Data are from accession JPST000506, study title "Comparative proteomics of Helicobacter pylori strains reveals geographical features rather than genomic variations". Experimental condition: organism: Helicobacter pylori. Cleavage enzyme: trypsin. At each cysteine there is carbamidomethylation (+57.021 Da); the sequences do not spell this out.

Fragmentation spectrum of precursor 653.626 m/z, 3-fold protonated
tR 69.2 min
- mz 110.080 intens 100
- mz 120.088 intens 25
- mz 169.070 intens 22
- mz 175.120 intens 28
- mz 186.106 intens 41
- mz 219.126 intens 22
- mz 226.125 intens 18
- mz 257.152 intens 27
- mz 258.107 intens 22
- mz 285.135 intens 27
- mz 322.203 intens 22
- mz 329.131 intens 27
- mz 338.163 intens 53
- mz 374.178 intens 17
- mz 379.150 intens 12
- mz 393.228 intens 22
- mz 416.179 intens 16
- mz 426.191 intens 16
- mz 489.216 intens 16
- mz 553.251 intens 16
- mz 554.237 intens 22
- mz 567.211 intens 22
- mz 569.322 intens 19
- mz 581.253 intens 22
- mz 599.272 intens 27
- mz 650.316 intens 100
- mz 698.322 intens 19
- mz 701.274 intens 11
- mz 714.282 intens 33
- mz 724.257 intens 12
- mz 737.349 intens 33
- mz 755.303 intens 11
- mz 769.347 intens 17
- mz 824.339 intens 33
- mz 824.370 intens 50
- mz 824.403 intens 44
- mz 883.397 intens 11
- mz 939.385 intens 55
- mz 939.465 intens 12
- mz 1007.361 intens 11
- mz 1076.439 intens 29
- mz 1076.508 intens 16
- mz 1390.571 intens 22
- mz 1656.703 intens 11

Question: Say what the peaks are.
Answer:
175.120: y1
393.228: y3
553.251: y4
650.316: y5
737.349: y6
824.370: y7
883.397: b8
939.385: y8
1076.439: y9
1390.571: y12
1656.703: y14-18

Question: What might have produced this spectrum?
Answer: NAVHFANEHDSSPCAFR
Confidence: high
Also possible: -

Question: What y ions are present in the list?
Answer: y1, y3, y4, y5, y6, y7, y8, y9 and y12.

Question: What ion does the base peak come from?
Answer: The ion y5 accounts for m/z 650.316: the last 5 residues (PCAFR), charge 1+.